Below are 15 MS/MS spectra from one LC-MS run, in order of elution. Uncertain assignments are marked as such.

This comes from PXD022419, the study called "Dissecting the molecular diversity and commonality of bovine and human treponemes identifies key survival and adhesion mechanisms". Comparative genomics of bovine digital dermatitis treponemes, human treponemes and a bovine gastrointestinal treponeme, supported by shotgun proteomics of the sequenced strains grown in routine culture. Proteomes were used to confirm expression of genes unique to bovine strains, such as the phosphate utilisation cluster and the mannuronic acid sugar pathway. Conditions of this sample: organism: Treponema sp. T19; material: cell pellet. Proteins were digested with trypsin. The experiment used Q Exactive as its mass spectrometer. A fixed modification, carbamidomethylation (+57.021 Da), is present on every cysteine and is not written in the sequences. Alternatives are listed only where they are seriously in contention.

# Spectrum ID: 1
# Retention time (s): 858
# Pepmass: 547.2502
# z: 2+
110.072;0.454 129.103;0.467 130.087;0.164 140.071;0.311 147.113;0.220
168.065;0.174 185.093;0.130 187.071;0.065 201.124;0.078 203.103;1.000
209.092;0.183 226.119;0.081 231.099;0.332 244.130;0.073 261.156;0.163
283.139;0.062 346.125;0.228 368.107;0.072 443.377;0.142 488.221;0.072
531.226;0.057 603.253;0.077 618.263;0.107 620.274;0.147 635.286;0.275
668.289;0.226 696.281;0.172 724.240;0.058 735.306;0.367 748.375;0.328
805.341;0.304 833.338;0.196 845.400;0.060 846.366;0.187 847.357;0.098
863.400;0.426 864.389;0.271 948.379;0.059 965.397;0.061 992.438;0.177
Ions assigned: no ion series assigned
Possible peptides: unassigned

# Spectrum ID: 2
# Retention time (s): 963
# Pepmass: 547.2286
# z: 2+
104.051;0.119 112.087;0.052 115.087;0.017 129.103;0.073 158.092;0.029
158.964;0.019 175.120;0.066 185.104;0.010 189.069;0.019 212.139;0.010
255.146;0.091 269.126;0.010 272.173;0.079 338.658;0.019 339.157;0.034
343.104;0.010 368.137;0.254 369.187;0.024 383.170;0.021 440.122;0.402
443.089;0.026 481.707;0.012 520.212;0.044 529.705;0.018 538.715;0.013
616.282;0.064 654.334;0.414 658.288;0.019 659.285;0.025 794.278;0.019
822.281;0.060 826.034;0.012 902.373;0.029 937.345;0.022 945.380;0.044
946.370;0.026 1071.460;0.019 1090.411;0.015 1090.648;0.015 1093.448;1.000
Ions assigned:
  175.120 y1 +R
  272.173 y2 +P
  654.334 y6
  481.707 y10²⁺
  189.069 b2 +MG
  440.122 b5 +GGD[+21.9819]
  822.281 b9
  158.092 y1-NH3
  255.146 y2-NH3
  369.187 y3-NH3
  945.380 y10-NH3
  538.715 parent-NH3²⁺
  1093.448 parent
  269.126 int(PNG)
  383.170 int(PNGN)
  104.051 imm. M
  112.087 imm. R-NH3
Possible peptides: {"MGGGDPNGNPR plus a sodium ion in place of a proton (+21.982 Da), site not determined": 0.90}

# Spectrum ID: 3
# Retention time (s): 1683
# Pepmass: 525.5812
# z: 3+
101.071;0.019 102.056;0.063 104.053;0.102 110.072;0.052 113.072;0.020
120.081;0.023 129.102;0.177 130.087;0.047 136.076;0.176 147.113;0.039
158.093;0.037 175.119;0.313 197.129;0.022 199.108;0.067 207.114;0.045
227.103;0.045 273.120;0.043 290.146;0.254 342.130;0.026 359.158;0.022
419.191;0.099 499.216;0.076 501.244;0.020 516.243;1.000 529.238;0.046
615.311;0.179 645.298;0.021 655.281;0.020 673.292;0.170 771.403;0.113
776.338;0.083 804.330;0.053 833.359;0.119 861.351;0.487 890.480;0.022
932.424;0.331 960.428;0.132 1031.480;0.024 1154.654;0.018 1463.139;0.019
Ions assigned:
  175.119 y1 +R
  290.146 y2 +D
  419.191 y3 +E
  516.243 y4 +P
  615.311 y5 +V
  771.403 y7 +GV
  645.298 y12²⁺
  529.238 b4
  673.292 b6 +SG
  804.330 b7 +M
  861.351 b8 +G
  960.428 b9 +V
  158.093 y1-NH3
  273.120 y2-NH3
  499.216 y4-NH3
  655.281 b6-H2O
  102.056 a1
  501.244 a4
  776.338 a7
  833.359 a8
  932.424 a9
  197.129 int(VP)
  199.108 int(PE-CO)
  227.103 int(PE)
  342.130 int(PED)
  104.053 imm. M
Possible peptides: {"ERNESGMGVVPEDR": 0.75, "something else": 0.25}

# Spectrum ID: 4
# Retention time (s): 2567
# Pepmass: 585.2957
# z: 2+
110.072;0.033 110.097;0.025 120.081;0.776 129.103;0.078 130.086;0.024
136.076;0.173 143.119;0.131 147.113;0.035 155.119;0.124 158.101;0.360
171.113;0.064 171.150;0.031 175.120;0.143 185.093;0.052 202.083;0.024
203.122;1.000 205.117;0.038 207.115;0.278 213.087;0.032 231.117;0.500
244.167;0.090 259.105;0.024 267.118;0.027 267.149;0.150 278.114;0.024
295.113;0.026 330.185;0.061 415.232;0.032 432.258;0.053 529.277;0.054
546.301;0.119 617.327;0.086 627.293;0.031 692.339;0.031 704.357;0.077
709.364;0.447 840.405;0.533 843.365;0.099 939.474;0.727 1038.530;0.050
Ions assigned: no ion series assigned
Possible peptides: unidentified

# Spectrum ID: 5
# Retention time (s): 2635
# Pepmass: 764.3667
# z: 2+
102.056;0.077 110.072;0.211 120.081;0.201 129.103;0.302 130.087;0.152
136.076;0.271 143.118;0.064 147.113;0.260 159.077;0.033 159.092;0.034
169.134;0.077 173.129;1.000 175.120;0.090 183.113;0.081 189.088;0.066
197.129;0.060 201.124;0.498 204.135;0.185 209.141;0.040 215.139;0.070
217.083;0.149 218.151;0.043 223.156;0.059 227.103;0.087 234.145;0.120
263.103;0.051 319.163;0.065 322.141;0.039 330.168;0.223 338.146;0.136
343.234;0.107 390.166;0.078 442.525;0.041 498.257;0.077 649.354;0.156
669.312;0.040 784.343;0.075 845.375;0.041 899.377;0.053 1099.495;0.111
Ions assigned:
  147.113 y1 +K
  234.145 y2 +S
  498.257 y4 +TY
  784.343 y7 +N[+0.9840]GN
  899.377 y8 +D
  1099.495 y10 +SL
  201.124 b2 +SI
  330.168 b3 +E
  129.103 y1-H2O
  130.087 y1-NH3
  183.113 b2-H2O
  173.129 a2
  102.056 imm. E
  136.076 imm. Y
Possible peptides: {"SIEVSLDN[+0.9840]GNTYSK": 0.95}

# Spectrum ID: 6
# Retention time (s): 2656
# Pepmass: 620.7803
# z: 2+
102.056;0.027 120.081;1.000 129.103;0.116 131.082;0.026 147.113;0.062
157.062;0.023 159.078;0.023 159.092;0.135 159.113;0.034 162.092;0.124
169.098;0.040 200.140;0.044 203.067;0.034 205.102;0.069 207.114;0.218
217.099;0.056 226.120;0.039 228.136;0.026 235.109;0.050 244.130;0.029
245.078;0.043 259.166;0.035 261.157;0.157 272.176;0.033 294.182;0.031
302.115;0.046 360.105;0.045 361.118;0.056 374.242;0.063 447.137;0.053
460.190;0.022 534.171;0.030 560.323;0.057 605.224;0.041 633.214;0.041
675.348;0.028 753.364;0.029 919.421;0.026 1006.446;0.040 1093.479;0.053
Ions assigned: no ion series assigned
Possible peptides: none found

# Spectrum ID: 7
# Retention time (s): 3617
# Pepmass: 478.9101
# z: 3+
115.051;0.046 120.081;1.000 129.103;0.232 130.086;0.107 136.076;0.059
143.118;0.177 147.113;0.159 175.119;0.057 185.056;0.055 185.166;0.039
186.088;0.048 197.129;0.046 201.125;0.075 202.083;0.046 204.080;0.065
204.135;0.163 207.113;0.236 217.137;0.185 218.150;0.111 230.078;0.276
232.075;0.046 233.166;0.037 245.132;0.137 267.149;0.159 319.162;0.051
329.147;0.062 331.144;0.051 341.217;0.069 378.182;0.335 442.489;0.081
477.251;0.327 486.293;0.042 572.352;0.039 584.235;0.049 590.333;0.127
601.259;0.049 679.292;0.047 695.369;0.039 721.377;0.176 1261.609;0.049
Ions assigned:
  147.113 y1 +K
  477.251 y4 +ACV
  590.333 y5 +I
  721.377 y6 +M
  230.078 b2 +NN[+0.9840]
  329.147 b3 +V
  601.259 b6 +ANS
  129.103 y1-H2O
  130.086 y1-NH3
  584.235 b6-NH3
  202.083 a2
  331.144 int(ACV)
Possible peptides: {"NN[+0.9840]VANSLMIACVK": 0.75, "N[+0.9840]NVANSLMIACVK": 0.20}
The peaks do not settle the modification site.

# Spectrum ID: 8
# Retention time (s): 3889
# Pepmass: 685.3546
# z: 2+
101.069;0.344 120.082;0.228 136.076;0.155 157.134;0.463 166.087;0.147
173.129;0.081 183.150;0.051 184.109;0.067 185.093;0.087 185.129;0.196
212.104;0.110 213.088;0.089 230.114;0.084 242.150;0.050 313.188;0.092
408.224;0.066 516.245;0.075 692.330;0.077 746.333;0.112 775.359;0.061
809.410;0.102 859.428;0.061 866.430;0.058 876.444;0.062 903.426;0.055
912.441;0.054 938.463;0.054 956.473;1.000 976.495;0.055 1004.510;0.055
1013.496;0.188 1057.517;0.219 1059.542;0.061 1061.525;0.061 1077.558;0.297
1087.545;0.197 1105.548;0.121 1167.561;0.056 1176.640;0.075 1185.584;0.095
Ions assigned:
  166.087 y1 +F
  746.333 y6
  859.428 y7 +I
  956.473 y8 +P
  1057.517 y9 +T
  1185.584 y10 +Q
  185.129 b2 +AL
  313.188 b3 +Q
  876.444 b8
  1004.510 b9 +Q
  1105.548 b10 +T
  938.463 y8-H2O
  1167.561 y10-H2O
  1087.545 b10-H2O
  157.134 a2
  1077.558 a10
  212.104 int(QT-H2O)
  230.114 int(QT)
  242.150 int(LQ)
  120.082 imm. F
Possible peptides: {"ALQTPITEQTVF plus a sodium ion in place of a proton (+21.982 Da), site not determined": 0.90}

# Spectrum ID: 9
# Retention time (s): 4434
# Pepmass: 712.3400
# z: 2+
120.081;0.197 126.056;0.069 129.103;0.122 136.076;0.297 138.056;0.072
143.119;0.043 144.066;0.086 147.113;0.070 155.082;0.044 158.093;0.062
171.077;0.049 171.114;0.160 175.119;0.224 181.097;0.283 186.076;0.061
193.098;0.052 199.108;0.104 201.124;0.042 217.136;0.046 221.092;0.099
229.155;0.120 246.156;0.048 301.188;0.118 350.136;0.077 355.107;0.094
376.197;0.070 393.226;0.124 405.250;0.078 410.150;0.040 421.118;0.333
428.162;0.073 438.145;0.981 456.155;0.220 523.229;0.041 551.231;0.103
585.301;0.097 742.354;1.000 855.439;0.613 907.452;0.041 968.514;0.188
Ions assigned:
  175.119 y1 +R
  246.156 y2 +A
  393.226 y3 +F
  742.354 y6 +GYE
  855.439 y7 +L
  968.514 y8 +L
  355.107 b3 +CN[-17.0265]P
  456.155 b4 +T
  158.093 y1-NH3
  376.197 y3-NH3
  438.145 b4-H2O
  551.231 b5-H2O
  428.162 a4
  143.119 int(LG-CO)
  171.114 int(LG)
  181.097 int(PT-H2O)
  193.098 int(GY-CO)
  199.108 int(PT)
  221.092 int(GY)
  350.136 int(GYE)
  120.081 imm. F
  136.076 imm. Y
Possible peptides: {"CN[-17.0265]PTLLGYEFAR": 0.70, "something else": 0.30}

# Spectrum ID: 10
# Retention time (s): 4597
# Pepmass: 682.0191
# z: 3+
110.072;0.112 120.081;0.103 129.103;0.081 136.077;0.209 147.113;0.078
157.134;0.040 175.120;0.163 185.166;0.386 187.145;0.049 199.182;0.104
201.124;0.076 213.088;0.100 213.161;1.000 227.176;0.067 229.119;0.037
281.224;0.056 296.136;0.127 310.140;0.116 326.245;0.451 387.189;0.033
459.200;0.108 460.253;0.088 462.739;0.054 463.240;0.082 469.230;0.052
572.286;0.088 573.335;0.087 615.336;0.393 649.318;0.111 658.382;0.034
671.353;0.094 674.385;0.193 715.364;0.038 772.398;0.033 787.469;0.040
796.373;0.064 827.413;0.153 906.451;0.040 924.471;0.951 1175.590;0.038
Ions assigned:
  175.120 y1 +R
  460.253 y4 +VAD
  573.335 y5 +L
  674.385 y6 +T
  787.469 y7 +L
  296.136 b3 +TGH
  459.200 b4 +Y
  572.286 b5 +I
  671.353 b6 +V
  772.398 b7 +T
  110.072 imm. H
  136.077 imm. Y
Possible peptides: {"TGHYIVTPDNGTLTLVADR via the M+1 peak": 0.90}

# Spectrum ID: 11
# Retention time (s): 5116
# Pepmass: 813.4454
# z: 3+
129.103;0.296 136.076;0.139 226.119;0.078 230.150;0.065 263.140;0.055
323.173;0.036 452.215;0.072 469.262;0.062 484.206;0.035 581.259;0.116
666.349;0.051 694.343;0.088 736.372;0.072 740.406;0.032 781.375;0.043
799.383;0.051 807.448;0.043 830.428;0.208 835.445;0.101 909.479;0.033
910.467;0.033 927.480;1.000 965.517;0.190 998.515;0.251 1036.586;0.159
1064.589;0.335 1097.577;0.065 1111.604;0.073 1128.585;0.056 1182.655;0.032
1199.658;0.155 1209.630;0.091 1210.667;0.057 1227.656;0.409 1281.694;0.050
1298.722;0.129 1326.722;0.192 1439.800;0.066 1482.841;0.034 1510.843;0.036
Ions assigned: no ion series assigned
Possible peptides: unassigned

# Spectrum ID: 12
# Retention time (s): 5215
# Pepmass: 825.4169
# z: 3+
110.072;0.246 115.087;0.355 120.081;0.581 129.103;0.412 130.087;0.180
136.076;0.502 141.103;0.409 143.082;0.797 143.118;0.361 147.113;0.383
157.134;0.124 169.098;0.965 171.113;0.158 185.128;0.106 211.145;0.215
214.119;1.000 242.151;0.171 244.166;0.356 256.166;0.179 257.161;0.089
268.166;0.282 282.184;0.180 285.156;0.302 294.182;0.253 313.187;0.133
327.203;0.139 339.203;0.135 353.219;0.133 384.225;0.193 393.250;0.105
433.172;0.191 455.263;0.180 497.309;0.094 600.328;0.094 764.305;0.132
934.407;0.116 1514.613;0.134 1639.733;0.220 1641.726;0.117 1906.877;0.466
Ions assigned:
  147.113 y1 +K
  294.182 y2 +F
  393.250 y3 +V
  1639.733 y14
  1906.877 y17 +PAV
  143.082 b2 +AA
  214.119 b3 +A
  285.156 b4 +A
  455.263 b6 +LG
  129.103 y1-H2O
  130.087 y1-NH3
  115.087 a2
  257.161 a4
  141.103 int(PA-CO)
  143.118 int(LG-CO)
  157.134 int(AL-CO)
  169.098 int(PA)
  171.113 int(LG)
  185.128 int(AL)
  211.145 int(IP)
  242.151 int(ALG)
  256.166 int(AAL)
  268.166 int(GIP)
  282.184 int(IPA)
  313.187 int(AALG)
  327.203 int(AAAL)
  339.203 int(GIPA)
  120.081 imm. F
  136.076 imm. Y
Possible peptides: {"AAAALGIPAVSGLYEENPGYDVFK with a sodium ion in place of a proton (+21.982 Da) (unlocalised)": 0.40, "something else": 0.60}

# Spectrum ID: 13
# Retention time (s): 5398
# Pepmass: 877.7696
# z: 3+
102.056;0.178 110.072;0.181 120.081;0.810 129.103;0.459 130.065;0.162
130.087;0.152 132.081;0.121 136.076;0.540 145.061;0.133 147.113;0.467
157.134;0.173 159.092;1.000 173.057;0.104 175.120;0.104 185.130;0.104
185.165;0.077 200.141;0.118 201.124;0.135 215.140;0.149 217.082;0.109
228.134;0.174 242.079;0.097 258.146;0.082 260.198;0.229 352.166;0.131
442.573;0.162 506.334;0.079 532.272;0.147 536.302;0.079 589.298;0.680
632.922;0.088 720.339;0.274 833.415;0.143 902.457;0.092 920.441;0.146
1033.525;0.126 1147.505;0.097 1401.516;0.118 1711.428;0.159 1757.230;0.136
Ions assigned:
  147.113 y1 +K
  532.272 y6
  589.298 y7 +G
  720.339 y8 +M
  833.415 y9 +I
  920.441 y10 +S
  1033.525 y11 +L
  185.130 b2 +AL
  129.103 y1-H2O
  130.087 y1-NH3
  902.457 y10-H2O
  157.134 a2
  145.061 int(SG)
  200.141 int(NI-CO)
  201.124 int(LS)
  228.134 int(NI)
  102.056 imm. E
  159.092 imm. W
Possible peptides: {"ALDNINLNVEEGEWLSIMGPSGSGK via the M+1 peak": 0.90}

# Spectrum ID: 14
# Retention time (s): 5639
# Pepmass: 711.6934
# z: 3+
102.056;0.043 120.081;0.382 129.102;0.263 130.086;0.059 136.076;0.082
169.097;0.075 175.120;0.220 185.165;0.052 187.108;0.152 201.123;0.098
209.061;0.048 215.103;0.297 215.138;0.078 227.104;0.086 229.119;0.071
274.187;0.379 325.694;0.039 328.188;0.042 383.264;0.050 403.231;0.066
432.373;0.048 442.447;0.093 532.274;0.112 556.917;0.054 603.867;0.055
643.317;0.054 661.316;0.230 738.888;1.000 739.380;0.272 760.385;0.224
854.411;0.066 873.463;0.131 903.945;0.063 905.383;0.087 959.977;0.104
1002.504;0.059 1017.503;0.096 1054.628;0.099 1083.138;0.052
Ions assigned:
  175.120 y1 +R
  274.187 y2 +V
  403.231 y3 +E
  532.274 y4 +E
  661.316 y5 +E
  760.385 y6 +V
  873.463 y7 +L
  1002.504 y8 +E
  738.888 y12²⁺
  959.977 y16²⁺
  1017.503 y17²⁺ +D
  215.103 b2 +VD
  328.188 b3 +L
  905.383 b8
  187.108 a2
  201.123 int(DL-CO)
  229.119 int(DL)
  102.056 imm. E
Possible peptides: {"VDLVDDPELIELVEEEVR with a sodium ion in place of a proton (+21.982 Da) (unlocalised)": 0.90}

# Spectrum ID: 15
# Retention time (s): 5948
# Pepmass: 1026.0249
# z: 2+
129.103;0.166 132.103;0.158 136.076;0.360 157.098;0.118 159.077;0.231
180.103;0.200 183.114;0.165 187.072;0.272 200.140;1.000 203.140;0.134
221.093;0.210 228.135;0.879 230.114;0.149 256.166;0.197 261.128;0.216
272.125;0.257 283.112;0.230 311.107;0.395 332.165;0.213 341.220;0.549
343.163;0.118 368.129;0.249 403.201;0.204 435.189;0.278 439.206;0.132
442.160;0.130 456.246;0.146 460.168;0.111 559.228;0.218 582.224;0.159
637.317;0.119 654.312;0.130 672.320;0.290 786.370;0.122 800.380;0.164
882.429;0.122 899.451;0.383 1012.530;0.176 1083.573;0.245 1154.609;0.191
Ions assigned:
  132.103 y1 +L
  203.140 y2 +A
  637.317 y6
  228.135 b2 +NL
  341.220 b3 +I
  456.246 b4 +D
  672.320 b6 +DT
  800.380 b7 +Q
  899.451 b8 +V
  1012.530 b9 +L
  1083.573 b10 +A
  1154.609 b11 +A
  654.312 b6-H2O
  882.429 b8-NH3
  200.140 a2
  129.103 int(GV-CO)
  157.098 int(GV)
  159.077 int(DA-CO)
  187.072 int(DA)
  221.093 int(YG)
  230.114 int(TQ)
  256.166 int(LAA)
  261.128 int(LM[+15.9949])
  272.125 int(GVD)
  283.112 int(M[+15.9949]Y-CO)
  311.107 int(M[+15.9949]Y)
  332.165 int(ALM[+15.9949])
  343.163 int(GVDA)
  368.129 int(M[+15.9949]YG)
  403.201 int(AALM[+15.9949])
  435.189 int(YGVD)
  460.168 int(DDTQ)
  136.076 imm. Y
Possible peptides: {"NLIDDTQVLAALM[+15.9949]YGVDAL": 0.75, "something else": 0.25}